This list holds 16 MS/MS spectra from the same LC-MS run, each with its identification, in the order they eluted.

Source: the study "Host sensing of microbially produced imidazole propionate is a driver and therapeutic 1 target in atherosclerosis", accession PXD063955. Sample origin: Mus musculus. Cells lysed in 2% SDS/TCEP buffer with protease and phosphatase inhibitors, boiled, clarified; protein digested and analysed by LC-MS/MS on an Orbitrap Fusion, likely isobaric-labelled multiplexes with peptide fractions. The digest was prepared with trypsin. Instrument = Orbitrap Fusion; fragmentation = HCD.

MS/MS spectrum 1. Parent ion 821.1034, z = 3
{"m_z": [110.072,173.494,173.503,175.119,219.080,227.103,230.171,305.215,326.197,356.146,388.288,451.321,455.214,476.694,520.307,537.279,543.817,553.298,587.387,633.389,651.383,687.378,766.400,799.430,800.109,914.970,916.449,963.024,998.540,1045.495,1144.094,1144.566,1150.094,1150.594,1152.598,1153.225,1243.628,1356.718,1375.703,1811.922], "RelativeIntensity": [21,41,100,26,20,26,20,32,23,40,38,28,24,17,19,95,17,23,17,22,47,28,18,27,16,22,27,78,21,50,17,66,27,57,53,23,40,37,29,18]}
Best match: (+304.21)-SQIPAERPTAQNVLDAYQR, probability 90%
Molecular formula: C100[13C]7H174N30[15N]2O34 | Error: -6.6 ppm | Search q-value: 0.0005 | Observed mass: 2460.288 Da
Identified fragments: 175.119 [y1] | 305.215 [whole tag] | 520.307 [b2] | 537.279 [y4] | 543.817 [b7 2+] | 633.389 [b3] | 766.400 [y13 2+] | 799.430 [b12 2+] | 914.970 [y16 2+] | 963.024 [b15 2+] | 998.540 [b16 2+] | 1144.094 [b18 2+] | 1375.703 [y12] | 1811.922 [y16-NH3]

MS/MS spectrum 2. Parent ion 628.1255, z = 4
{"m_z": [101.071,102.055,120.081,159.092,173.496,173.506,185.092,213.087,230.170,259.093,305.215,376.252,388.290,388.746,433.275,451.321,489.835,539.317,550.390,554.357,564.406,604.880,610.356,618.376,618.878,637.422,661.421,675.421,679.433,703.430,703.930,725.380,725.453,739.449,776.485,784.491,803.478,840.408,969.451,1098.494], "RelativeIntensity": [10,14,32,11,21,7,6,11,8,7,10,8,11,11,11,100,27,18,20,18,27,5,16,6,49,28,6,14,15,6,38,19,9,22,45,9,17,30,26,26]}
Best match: (+304.21)-QLK(+304.21)EELGAQQPDLK(+304.21), probability 99%
Molecular formula: C93[13C]21H192N22[15N]6O33 | Error: -0.2 ppm | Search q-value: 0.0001 | Observed mass: 2508.473 Da
Identified fragments: 101.071 [imm Q] | 102.055 [imm E] | 185.092 [int(PD-CO)] | 213.087 [int(PD)] | 259.093 [int(EE)] | 305.215 [whole tag] | 388.746 [y4 2+] | 433.275 [b1] | 451.321 [y1] | 489.835 [b3 2+] | 554.357 [b4 2+] | 564.406 [y2] | 618.878 [b5 2+] | 661.421 [y3-H2O] | 675.421 [b6 2+] | 679.433 [y3] | 703.930 [b7 2+] | 739.449 [b8 2+] | 776.485 [y4] | 803.478 [b9 2+]

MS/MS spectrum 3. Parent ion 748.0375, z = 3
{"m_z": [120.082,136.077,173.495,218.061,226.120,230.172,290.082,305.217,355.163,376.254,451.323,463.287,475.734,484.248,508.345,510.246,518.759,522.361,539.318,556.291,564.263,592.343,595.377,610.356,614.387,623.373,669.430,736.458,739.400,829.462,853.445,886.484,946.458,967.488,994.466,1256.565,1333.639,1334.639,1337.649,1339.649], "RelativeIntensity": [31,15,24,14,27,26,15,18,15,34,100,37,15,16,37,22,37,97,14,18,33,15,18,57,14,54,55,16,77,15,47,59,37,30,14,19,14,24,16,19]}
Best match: (+304.21)-ASFENNC(+57.02)EVGC(+57.02)FAK(+304.21) picked at isotope +1, probability 90%
Molecular formula: C84[13C]14H151N21[15N]4O30S2 | Observed mass: 2241.091 Da (M+1 peak)
Identified fragments: 120.082 [imm F] | 218.061 [int(GC(+57.02))] | 290.082 [int(C(+57.02)E)] | 305.217 [whole tag] | 376.254 [b1] | 451.323 [y1] | 463.287 [b2] | 522.361 [y2] | 592.343 [b3-H2O] | 610.356 [b3] | 669.430 [y3] | 739.400 [b4] | 829.462 [y4] | 853.445 [b5] | 886.484 [y5] | 967.488 [b6] | 1256.565 [b8]

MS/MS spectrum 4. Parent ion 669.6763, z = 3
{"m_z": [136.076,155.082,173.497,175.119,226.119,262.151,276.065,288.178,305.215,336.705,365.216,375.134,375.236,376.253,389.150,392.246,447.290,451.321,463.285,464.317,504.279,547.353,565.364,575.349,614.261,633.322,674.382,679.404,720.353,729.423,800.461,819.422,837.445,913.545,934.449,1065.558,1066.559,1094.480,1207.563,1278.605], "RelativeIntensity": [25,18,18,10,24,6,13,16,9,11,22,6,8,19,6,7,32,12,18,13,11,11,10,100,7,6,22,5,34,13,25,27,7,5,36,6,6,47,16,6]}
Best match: (+304.21)-AAQPGALC(+57.02)DVSEELSR, probability 99%
Molecular formula: C77[13C]7H140N22[15N]2O30S | Error: +0.4 ppm | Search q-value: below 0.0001 | Observed mass: 2006.007 Da
Identified fragments: 155.082 [int(PG)] | 175.119 [y1] | 226.119 [int(QP)] | 262.151 [y2] | 276.065 [int(C(+57.02)D)] | 305.215 [whole tag] | 375.134 [int(C(+57.02)DV)] | 375.236 [y3] | 376.253 [b1] | 389.150 [int(LC(+57.02)D)] | 447.290 [b2] | 504.279 [y4] | 547.353 [a3] | 575.349 [b3] | 614.261 [int(PGALC(+57.02)D)] | 633.322 [y5] | 720.353 [y6] | 729.423 [b5] | 800.461 [b6] | 819.422 [y7] | 913.545 [b7] | 934.449 [y8] | 1094.480 [y9] | 1207.563 [y10] | 1278.605 [y11]

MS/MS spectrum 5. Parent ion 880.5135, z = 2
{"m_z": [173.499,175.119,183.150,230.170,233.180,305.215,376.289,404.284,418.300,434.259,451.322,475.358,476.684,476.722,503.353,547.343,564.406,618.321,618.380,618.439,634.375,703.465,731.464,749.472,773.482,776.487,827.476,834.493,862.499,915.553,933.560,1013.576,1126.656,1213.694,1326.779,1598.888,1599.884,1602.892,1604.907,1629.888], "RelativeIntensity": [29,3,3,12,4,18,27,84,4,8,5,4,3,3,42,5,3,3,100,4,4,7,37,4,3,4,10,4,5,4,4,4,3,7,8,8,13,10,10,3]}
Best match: (+304.21)-EISLSVPIGGGASLR, probability 90%
Molecular formula: C71[13C]7H135N19[15N]2O24 | Error: -2.3 ppm | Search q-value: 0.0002 | Observed mass: 1759.012 Da
Identified fragments: 175.119 [y1] | 305.215 [whole tag] | 434.259 [b1] | 547.343 [b2] | 634.375 [b3] | 827.476 [y9] | 834.493 [b5] | 915.553 [b6-H2O] | 933.560 [b6] | 1013.576 [y11] | 1126.656 [y12] | 1213.694 [y13] | 1326.779 [y14]

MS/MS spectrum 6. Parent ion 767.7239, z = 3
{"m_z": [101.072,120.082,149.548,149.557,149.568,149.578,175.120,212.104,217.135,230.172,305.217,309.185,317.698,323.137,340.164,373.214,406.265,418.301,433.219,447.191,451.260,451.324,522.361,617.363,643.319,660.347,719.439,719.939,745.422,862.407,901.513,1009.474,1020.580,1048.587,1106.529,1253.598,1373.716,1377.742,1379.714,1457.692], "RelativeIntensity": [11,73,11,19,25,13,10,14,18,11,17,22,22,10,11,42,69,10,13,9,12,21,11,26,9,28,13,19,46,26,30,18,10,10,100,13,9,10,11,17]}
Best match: (+304.21)-TPNQVGFFPFSDQVGNSR, probability 99%
Molecular formula: C97[13C]7H154N26[15N]2O31 | Error: -0.5 ppm | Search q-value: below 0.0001 | Observed mass: 2300.150 Da
Identified fragments: 101.072 [imm Q] | 120.082 [imm F] | 175.120 [y1] | 212.104 [int(PN)] | 305.217 [whole tag] | 340.164 [int(PNQ)] | 406.265 [b1] | 433.219 [y4] | 447.191 [int(PFSD)] | 617.363 [b3] | 643.319 [y6-NH3] | 660.347 [y6] | 745.422 [b4] | 862.407 [y8] | 901.513 [b6] | 1009.474 [y9] | 1048.587 [b7] | 1106.529 [y10] | 1253.598 [y11] | 1457.692 [y13]

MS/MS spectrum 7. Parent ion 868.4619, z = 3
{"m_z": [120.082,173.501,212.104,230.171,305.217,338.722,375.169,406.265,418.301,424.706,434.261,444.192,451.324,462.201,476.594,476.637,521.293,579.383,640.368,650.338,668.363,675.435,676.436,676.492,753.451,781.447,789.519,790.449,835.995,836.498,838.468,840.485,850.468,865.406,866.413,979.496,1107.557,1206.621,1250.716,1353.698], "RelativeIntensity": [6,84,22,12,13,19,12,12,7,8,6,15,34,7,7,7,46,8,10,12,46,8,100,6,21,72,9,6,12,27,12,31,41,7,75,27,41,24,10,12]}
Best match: (+304.21)-ETDTDIQVFPNYSIPQK(+304.21), probability 90%
Molecular formula: C105[13C]14H185N23[15N]4O37 | Error: -5.3 ppm | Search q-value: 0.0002 | Observed mass: 2602.364 Da
Identified fragments: 120.082 [imm F] | 212.104 [int(PN)] | 305.217 [whole tag] | 338.722 [y3 2+] | 375.169 [int(PNY)] | 406.265 [a1] | 434.261 [b1] | 451.324 [y1] | 462.201 [int(PNYS)] | 579.383 [y2] | 650.338 [b3] | 676.436 [y3] | 789.519 [y4] | 866.413 [b5] | 979.496 [b6] | 1107.557 [b7] | 1206.621 [b8] | 1250.716 [y8] | 1353.698 [b9]

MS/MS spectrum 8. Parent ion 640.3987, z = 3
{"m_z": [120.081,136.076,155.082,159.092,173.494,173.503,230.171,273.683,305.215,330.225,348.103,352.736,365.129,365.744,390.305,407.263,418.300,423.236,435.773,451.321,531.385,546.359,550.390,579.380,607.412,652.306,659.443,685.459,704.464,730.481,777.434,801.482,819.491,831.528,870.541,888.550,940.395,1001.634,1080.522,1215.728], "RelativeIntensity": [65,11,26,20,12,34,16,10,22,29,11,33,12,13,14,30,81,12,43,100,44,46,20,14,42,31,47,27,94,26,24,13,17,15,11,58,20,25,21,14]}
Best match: (+304.21)-LQLATGLVDPGVK(+304.21), probability 99%
Molecular formula: C75[13C]14H153N17[15N]4O24 | Error: -0.3 ppm | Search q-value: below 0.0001 | Observed mass: 1918.174 Da
Identified fragments: 155.082 [int(PG)] | 305.215 [whole tag] | 352.736 [y4 2+] | 390.305 [a1] | 418.300 [b1] | 451.321 [y1] | 546.359 [b2] | 550.390 [y2] | 607.412 [y3] | 659.443 [b3] | 704.464 [y4] | 730.481 [b4] | 801.482 [y5-H2O] | 819.491 [y5] | 831.528 [b5] | 870.541 [b6-H2O] | 888.550 [b6] | 1001.634 [b7] | 1215.728 [b9]
Probable second peptide in the scan: (+304.21)-IIPGFM(+15.99)C(+57.02)QGGDFTR/3 at m/z 640.32, with 423.236 [y3] | 531.385 [b2] | 652.306 [y6] | 685.459 [b4] | 940.395 [y8]

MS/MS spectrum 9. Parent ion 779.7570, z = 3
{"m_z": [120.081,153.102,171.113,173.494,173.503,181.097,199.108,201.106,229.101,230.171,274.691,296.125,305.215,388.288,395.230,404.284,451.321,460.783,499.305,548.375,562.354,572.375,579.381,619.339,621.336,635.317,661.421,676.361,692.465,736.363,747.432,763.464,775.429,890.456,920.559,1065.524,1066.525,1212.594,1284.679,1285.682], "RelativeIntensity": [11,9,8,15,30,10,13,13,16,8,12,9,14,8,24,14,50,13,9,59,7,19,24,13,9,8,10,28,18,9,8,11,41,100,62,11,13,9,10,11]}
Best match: (+304.21)-VPAPTNLQFTEVTPESFR, probability 90%
Molecular formula: C100[13C]7H166N24[15N]2O32 | Error: +6.6 ppm | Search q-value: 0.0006 | Observed mass: 2336.249 Da
Identified fragments: 120.081 [imm F] | 305.215 [whole tag] | 404.284 [b1] | 572.375 [b3] | 635.317 [y5] | 736.363 [y6] | 1065.524 [y9] | 1066.525 [y9 M+1] | 1212.594 [y10]
Probable second peptide in the scan: (+304.21)-ENAGVDPTLTIPMIQK(+304.21)/3 at m/z 779.11, with 451.321 [y1] | 579.381 [y2] | 619.339 [b3] | 676.361 [b4] | 692.465 [y3] | 775.429 [b5] | 890.456 [b6] | 920.559 [y5]

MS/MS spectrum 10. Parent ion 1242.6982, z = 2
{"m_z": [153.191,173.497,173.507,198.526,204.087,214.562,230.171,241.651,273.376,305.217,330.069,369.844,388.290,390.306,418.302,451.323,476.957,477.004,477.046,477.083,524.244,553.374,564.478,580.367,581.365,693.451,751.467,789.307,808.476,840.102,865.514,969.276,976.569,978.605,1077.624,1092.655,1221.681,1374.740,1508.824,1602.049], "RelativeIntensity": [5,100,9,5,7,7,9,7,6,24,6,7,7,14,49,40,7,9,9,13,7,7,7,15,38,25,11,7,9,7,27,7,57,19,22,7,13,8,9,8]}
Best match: (+304.21)-LYIGNLNESVTPADLEK(+304.21), probability 99%
Molecular formula: C99[13C]14H184N22[15N]4O35 | Error: +2.0 ppm | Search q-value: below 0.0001 | Observed mass: 2483.382 Da
Identified fragments: 305.217 [whole tag] | 390.306 [a1] | 418.302 [b1] | 451.323 [y1] | 553.374 [a2] | 580.367 [y2] | 581.365 [b2] | 693.451 [y3] | 751.467 [b4] | 808.476 [y4] | 865.514 [b5] | 976.569 [y6] | 978.605 [b6] | 1077.624 [y7] | 1092.655 [b7] | 1221.681 [b8] | 1374.740 [y10-H2O] | 1508.824 [b11]

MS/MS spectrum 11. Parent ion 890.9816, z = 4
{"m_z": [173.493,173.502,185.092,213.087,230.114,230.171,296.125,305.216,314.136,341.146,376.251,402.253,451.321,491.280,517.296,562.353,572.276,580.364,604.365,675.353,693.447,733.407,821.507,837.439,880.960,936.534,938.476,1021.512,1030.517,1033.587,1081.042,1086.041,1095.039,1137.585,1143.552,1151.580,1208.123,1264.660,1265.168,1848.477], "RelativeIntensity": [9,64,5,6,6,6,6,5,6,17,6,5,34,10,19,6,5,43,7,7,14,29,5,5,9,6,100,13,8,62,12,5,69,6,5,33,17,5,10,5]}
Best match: (+304.21)-ADLEPESFRPNLSDPSELLLPDQIEK(+304.21), probability 99%
Molecular formula: C146[13C]14H256N34[15N]4O52 | Error: +1.9 ppm | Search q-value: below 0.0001 | Observed mass: 3559.897 Da
Identified fragments: 185.092 [int(PS)] | 213.087 [int(DP)] | 296.125 [int(PES-H2O)] | 305.216 [whole tag] | 314.136 [int(PES)] | 341.146 [int(PDQ)] | 376.251 [b1] | 402.253 [y4-H2O 2+] | 451.321 [y1] | 491.280 [b2] | 517.296 [y6 2+] | 562.353 [y2-H2O] | 580.364 [y2] | 604.365 [b3] | 675.353 [b9 2+] | 693.447 [y3] | 733.407 [b4] | 821.507 [y4] | 837.439 [b12 2+] | 880.960 [b13 2+] | 936.534 [y5] | 938.476 [b14 2+] | 1021.512 [b16-H2O 2+] | 1030.517 [b16 2+] | 1033.587 [y6] | 1086.041 [b17-H2O 2+] | 1095.039 [b17 2+] | 1151.580 [b18 2+] | 1208.123 [b19 2+] | 1264.660 [b20 2+] | 1265.168 [b20 2+ M+1]

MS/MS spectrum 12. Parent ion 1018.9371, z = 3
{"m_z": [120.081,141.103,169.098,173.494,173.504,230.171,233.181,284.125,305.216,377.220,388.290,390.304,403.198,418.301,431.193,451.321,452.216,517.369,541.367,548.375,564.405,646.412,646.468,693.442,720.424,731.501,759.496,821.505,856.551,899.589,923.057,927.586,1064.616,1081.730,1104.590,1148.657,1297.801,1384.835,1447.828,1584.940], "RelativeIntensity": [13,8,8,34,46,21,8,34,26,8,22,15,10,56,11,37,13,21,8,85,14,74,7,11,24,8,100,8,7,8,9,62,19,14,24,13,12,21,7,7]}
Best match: (+304.21)-IVELPAPADFLSLSSETK(+304.21)PK(+304.21), probability 99%
Molecular formula: C122[13C]21H235N25[15N]6O40 | Error: +2.0 ppm | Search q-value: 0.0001 | Observed mass: 3053.789 Da
Identified fragments: 120.081 [imm F] | 141.103 [int(PA-CO)] | 169.098 [int(PA)] | 284.125 [int(PAD)] | 305.216 [whole tag] | 390.304 [a1] | 418.301 [b1] | 431.193 [int(PADF)] | 451.321 [y1] | 452.216 [int(PAPAD)] | 517.369 [b2] | 541.367 [y4 2+] | 548.375 [y2] | 646.412 [b3] | 731.501 [a4] | 759.496 [b4] | 856.551 [b5] | 899.589 [a6] | 923.057 [y11 2+] | 927.586 [b6] | 1064.616 [y14 2+] | 1081.730 [y4] | 1148.657 [y16 2+] | 1297.801 [y6] | 1384.835 [y7] | 1584.940 [y9]

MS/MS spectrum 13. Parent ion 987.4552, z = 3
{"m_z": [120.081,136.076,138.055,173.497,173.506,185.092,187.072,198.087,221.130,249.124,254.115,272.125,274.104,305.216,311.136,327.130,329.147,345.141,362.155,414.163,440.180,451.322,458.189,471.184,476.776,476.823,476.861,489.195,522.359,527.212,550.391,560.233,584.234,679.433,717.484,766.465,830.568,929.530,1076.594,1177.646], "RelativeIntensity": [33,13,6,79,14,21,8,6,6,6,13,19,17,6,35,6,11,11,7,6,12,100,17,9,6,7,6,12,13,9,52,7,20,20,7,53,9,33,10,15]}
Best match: (+42.01)-AASGESGASGGGGSTEEAFMTFYSEVK(+304.21), probability 90%
Molecular formula: C120[13C]7H191N29[15N]2O48S | Error: +2.8 ppm | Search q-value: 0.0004 | Observed mass: 2959.344 Da
Identified fragments: 120.081 [imm F] | 136.076 [imm Y] | 185.092 [b2] | 187.072 [int(GE)] | 221.130 [int(TF-CO)] | 249.124 [int(TF)] | 254.115 [b3-H2O] | 272.125 [b3] | 274.104 [int(SGE)] | 305.216 [whole tag] | 311.136 [b4-H2O] | 329.147 [b4] | 345.141 [int(ASGE)] | 440.180 [b5-H2O] | 451.322 [y1] | 458.189 [b5] | 527.212 [b6-H2O] | 550.391 [y2] | 584.234 [b7-H2O] | 679.433 [y3] | 766.465 [y4] | 929.530 [y5] | 1076.594 [y6] | 1177.646 [y7]

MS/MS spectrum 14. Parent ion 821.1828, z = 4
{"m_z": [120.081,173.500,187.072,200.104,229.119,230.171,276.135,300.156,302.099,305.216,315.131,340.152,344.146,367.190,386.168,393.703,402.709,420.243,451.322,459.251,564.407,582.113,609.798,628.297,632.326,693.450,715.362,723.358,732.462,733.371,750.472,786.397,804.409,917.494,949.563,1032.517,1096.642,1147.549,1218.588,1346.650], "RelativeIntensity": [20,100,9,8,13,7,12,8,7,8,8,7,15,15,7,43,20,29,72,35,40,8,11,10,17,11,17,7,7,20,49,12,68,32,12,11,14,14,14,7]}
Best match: (+304.21)-DPDTAIDDAQVELDAQALFQAGELK(+304.21), probability 99%
Molecular formula: C131[13C]14H231N31[15N]4O50 | Error: +1.9 ppm | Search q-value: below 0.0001 | Observed mass: 3280.702 Da
Identified fragments: 120.081 [imm F] | 187.072 [int(DA)] | 200.104 [int(AQ)] | 229.119 [int(ID)] | 276.135 [int(FQ)] | 300.156 [int(AID)] | 302.099 [int(DDA)] | 305.216 [whole tag] | 315.131 [int(DAQ)] | 344.146 [int(IDD)] | 386.168 [int(DAQA)] | 420.243 [b1] | 451.322 [y1] | 564.407 [y2] | 632.326 [b3] | 693.450 [y3] | 715.362 [b4-H2O] | 732.462 [y4-H2O] | 733.371 [b4] | 750.472 [y4] | 786.397 [b5-H2O] | 804.409 [b5] | 917.494 [b6] | 949.563 [y6] | 1032.517 [b7] | 1096.642 [y7] | 1147.549 [b8] | 1218.588 [b9] | 1346.650 [b10]

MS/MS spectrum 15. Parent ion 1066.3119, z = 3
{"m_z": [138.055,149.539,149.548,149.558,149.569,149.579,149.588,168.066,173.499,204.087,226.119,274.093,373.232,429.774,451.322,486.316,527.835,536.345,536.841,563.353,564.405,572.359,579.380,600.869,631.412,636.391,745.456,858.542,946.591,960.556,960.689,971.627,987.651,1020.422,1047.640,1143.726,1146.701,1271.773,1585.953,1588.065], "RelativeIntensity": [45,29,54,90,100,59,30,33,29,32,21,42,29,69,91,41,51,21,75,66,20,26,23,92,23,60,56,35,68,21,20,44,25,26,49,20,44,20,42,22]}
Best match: (+304.21)-VGGINLLTAGALAGVPAASLVTPADVIK(+304.21), probability 90%
Molecular formula: C133[13C]14H252N32[15N]4O41 | Error: +1.5 ppm | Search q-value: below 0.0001 | Observed mass: 3195.914 Da
Identified fragments: 451.322 [y1] | 564.405 [y2] | 631.412 [b4] | 745.456 [b5] | 858.542 [b6] | 946.591 [y6] | 971.627 [b7] | 1047.640 [y7] | 1146.701 [y8] | 1271.773 [b11] | 1585.953 [y13]

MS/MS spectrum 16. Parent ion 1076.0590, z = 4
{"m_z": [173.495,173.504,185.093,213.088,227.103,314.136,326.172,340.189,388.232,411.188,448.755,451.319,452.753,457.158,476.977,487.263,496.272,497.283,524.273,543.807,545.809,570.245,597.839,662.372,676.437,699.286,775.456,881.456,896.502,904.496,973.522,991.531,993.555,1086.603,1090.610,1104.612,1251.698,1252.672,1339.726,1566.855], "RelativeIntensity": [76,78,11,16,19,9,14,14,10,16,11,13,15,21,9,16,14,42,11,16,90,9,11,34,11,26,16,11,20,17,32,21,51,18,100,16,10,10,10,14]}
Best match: (+304.21)-EIDLESIFSLNPDLVPDEDIEPSPELPPPSSSSK(+304.21), probability 90%
Molecular formula: C179[13C]14H304N38[15N]4O67 | Error: +1.1 ppm | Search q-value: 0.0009 | Observed mass: 4300.207 Da
Identified fragments: 185.093 [int(PS)] | 213.088 [int(PD)] | 227.103 [int(EP)] | 314.136 [int(EPS)] | 326.172 [int(PDL)] | 340.189 [int(IEP)] | 411.188 [int(EPSP)] | 448.755 [y6 2+] | 451.319 [y1] | 457.158 [int(PDED)] | 497.283 [y7 2+] | 524.273 [int(PSPEL)] | 545.809 [y8 2+] | 570.245 [int(PDEDI)] | 662.372 [b3] | 699.286 [int(PDEDIE)] | 775.456 [b4] | 896.502 [y6] | 904.496 [b5] | 973.522 [b6-H2O] | 991.531 [b6] | 993.555 [y7] | 1086.603 [b7-H2O] | 1090.610 [y8] | 1104.612 [b7] | 1251.698 [b8]